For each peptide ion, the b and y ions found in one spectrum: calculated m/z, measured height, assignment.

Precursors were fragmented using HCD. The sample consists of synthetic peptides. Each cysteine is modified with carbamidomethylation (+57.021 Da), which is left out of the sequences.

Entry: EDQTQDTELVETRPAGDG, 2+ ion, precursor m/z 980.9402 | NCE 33
- 245.077 70 (b2)
- 373.135 190 (b3)
- 416.178 390 (y5)
- 474.183 110 (b4)
- 572.279 250 (y6)
- 673.326 650 (y7)
- 802.369 1000 (y8)
- 901.437 740 (y9)
- 1014.521 670 (y10)
- 1143.564 380 (y11)
- 1244.612 620 (y12)
- 1359.639 600 (y13)
- 1487.697 210 (y14)
- 1588.745 190 (y15)

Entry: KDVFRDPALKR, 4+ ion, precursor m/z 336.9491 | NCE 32
- 175.119 830 (y1)
- 208.653 40 (y3++)
- 244.171 40 (y4++)
- 292.698 530 (y5++)
- 303.214 610 (y2)
- 323.687 20 (b5++)
- 381.201 130 (b6++)
- 416.298 830 (y3)
- 428.262 50 (y7++)
- 487.335 1000 (y4)
- 490.266 40 (b4)
- 501.796 480 (y8++)
- 551.330 40 (y9++)
- 584.388 250 (y5)
- 699.415 30 (y6)
- 761.394 20 (b6)

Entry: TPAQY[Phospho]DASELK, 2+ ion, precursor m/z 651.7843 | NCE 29
- 147.113 140 (y1)
- 199.108 160 (b2)
- 260.197 190 (y2)
- 270.145 90 (b3)
- 389.239 20 (y3)
- 398.203 60 (b4)
- 476.271 40 (y4)
- 517.216 60 (y8++)
- 547.309 90 (y5)
- 552.734 230 (y9++)
- 601.260 1000 (y10++)
- 641.233 40 (b5)
- 662.336 70 (y6)
- 756.260 50 (b6)
- 827.297 40 (b7)
- 905.365 260 (y7)
- 914.329 20 (b8)
- 1033.424 150 (y8)
- 1043.372 70 (b9)
- 1104.461 350 (y9)
- 1156.456 30 (b10)
- 1201.514 30 (y10)

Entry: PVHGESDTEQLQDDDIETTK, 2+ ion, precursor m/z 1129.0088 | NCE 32
- 147.113 230 (y1)
- 197.128 40 (b2)
- 248.160 430 (y2)
- 334.187 670 (b3)
- 349.208 720 (y3)
- 391.209 130 (b4)
- 478.251 580 (y4)
- 520.251 370 (b5)
- 540.733 60 (b10++)
- 589.283 60 (y10++)
- 591.335 530 (y5)
- 597.275 30 (b11++)
- 607.283 160 (b6)
- 661.305 20 (b12++)
- 706.362 340 (y6)
- 718.818 50 (b13++)
- 722.310 360 (b7)
- 776.332 20 (b14++)
- 821.389 360 (y7)
- 823.358 150 (b8)
- 833.845 200 (b15++)
- 890.387 30 (b16++)
- 936.416 400 (y8)
- 952.401 330 (b9)
- 954.908 30 (b17++)
- 1005.432 40 (b18++)
- 1030.948 1000 (y18++)
- 1064.474 310 (y9)
- 1080.459 490 (b10)
- 1177.558 320 (y10)
- 1193.543 380 (b11)
- 1305.617 160 (y11)
- 1321.602 160 (b12)
- 1434.659 100 (y12)
- 1436.629 110 (b13)
- 1535.707 200 (y13)
- 1551.656 80 (b14)
- 1650.734 80 (y14)
- 1666.683 180 (b15)
- 1737.766 180 (y15)
- 1779.767 90 (b16)
- 1866.809 60 (y16)
- 1908.809 80 (b17)
- 1923.830 220 (y17)

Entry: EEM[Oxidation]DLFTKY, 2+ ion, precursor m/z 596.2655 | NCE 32
- 182.081 385 (y1)
- 259.092 115 (b2)
- 310.176 1000 (y2)
- 406.128 38 (b3)
- 411.224 635 (y3)
- 467.223 58 (y7++)
- 521.155 58 (b4)
- 558.292 808 (y4)
- 634.239 77 (b5)
- 671.376 192 (y5)
- 786.403 289 (y6)
- 933.439 173 (y7)

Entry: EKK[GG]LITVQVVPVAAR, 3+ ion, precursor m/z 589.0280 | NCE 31
- 175.119 30 (y1)
- 257.161 150 (y5++)
- 306.695 30 (y6++)
- 317.193 40 (y3)
- 416.262 30 (y4)
- 463.787 20 (b7++)
- 513.314 1000 (y5)
- 527.816 70 (b8++)
- 577.351 60 (b9++)
- 612.383 240 (y6)
- 711.451 240 (y7)
- 726.451 50 (b5)
- 827.499 40 (b6)
- 839.510 150 (y8)
- 926.567 40 (b7)
- 938.578 20 (y9)
- 1039.626 10 (y10)
- 1054.625 40 (b8)
- 1153.694 30 (b9)
- 1252.762 10 (b10)

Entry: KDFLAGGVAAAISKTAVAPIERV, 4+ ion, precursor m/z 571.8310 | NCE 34
- 118.086 70 (y1)
- 244.129 50 (b2)
- 274.187 60 (y2)
- 307.187 650 (y5++)
- 316.674 20 (b6++)
- 342.706 80 (y6++)
- 391.198 20 (b3)
- 394.719 30 (b8++)
- 403.230 160 (y3)
- 430.237 40 (b9++)
- 501.284 40 (b16+++)
- 504.282 50 (b4)
- 516.314 230 (y4)
- 542.330 50 (y10++)
- 575.319 50 (b5)
- 585.846 100 (y11++)
- 613.367 1000 (y5)
- 632.340 30 (b6)
- 642.388 90 (y12++)
- 677.906 170 (y13++)
- 684.404 280 (y6)
- 689.362 310 (b7)
- 713.425 140 (y14++)
- 715.904 50 (b15++)
- 748.943 140 (y15++)
- 751.422 130 (b16++)
- 783.472 110 (y7)
- 788.430 310 (b8)
- 800.956 50 (b17++)
- 854.509 110 (y8)
- 855.499 70 (y18++)
- 859.467 150 (b9)
- 930.504 100 (b10)
- 955.557 200 (y9)
- 1001.541 90 (b11)
- 1083.652 20 (y10)
- 1114.625 60 (b12)
- 1170.684 50 (y11)
- 1201.658 20 (b13)

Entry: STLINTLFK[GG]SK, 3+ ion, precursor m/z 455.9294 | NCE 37
- 147.113 50 (y1)
- 189.087 200 (b2)
- 234.145 260 (y2)
- 302.171 180 (b3)
- 415.255 70 (b4)
- 476.283 520 (y3)
- 529.298 30 (b5)
- 623.351 1000 (y4)
- 630.346 40 (b6)
- 736.435 140 (y5)
- 837.483 90 (y6)
- 951.526 120 (y7)

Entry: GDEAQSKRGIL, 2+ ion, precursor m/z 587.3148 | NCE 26
- 132.102 20 (y1)
- 173.056 130 (b2)
- 245.186 10 (y2)
- 302.098 190 (b3)
- 373.135 160 (b4)
- 401.251 60 (y7++)
- 436.715 60 (b8++)
- 436.769 330 (y8++)
- 458.309 110 (y4)
- 465.225 60 (b9++)
- 501.194 70 (b5)
- 501.291 1000 (y9++)
- 521.767 550 (b10++)
- 558.804 70 (y10++)
- 586.404 80 (y5)
- 673.436 300 (y6)
- 801.494 190 (y7)
- 872.531 80 (y8)
- 1001.574 20 (y9)
- 1042.528 10 (b10)

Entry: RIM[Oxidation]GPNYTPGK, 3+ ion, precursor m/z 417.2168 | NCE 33
- 147.113 200 (y1)
- 151.097 30 (y3++)
- 204.134 350 (y2)
- 209.118 240 (b3++)
- 237.628 30 (b4++)
- 270.192 260 (b2)
- 301.187 1000 (y3)
- 343.176 10 (b6++)
- 388.701 20 (y7++)
- 402.235 150 (y4)
- 417.228 340 (b3)
- 424.708 20 (b7++)
- 474.249 890 (b4)
- 565.298 50 (y5)
- 679.341 50 (y6)
- 685.345 270 (b6)
- 833.415 10 (y8)
- 848.408 50 (b7)

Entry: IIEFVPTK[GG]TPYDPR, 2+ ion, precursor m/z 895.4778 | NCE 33
- 175.119 40 (y1)
- 227.175 130 (b2)
- 272.172 1000 (y2)
- 356.218 190 (b3)
- 503.286 60 (b4)
- 594.804 20 (y9++)
- 647.315 40 (y5)
- 748.362 20 (y6)
- 1188.601 230 (y9)
- 1287.669 20 (y10)